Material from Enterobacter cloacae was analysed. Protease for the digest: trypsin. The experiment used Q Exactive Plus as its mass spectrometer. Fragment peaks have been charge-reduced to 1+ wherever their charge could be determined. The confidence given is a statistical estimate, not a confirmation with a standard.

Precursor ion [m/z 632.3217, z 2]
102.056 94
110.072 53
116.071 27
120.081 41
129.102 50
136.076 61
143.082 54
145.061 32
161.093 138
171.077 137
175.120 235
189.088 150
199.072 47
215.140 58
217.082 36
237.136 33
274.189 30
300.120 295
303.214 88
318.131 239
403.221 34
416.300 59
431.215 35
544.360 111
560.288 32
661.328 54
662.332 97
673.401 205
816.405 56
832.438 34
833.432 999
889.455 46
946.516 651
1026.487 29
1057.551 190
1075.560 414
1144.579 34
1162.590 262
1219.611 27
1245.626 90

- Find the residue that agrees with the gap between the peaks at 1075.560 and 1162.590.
  Measured gap 87.030 versus residue mass 87.032: a match to serine (S).

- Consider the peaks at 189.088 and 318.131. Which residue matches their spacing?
  For a gap of 129.043, the match is glutamate (E), with residue mass 129.043.

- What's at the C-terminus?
  Arginine, written R.

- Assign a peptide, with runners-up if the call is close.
  1) TSEIC[Carbamidomethyl]EQLKR (0.99)

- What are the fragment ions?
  {"imm(E)": 102.056, "a2": 161.093, "b2-H2O": 171.077, "y1": 175.120, "b2": 189.088, "internal SE-H2O": 199.072, "internal SE": 217.082, "b3-H2O": 300.120, "y2": 303.214, "b3": 318.131, "a4": 403.221, "y3": 416.300, "b4": 431.215, "y4": 544.360, "y5": 673.401, "y6-NH3": 816.405, "y6": 833.432, "y7": 946.516, "y8-H2O": 1057.551, "y8": 1075.560, "y9-H2O": 1144.579, "y9": 1162.590}

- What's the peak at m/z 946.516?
  The ion y7 accounts for m/z 946.516: the last 7 residues (ICEQLKR), charge 1+.

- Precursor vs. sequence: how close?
  By calculation the m/z is 632.3217, which means an error of 0.0 ppm.

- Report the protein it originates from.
  Glycerol kinase (glpK, A0ABD0BJI0), residues 109 to 118.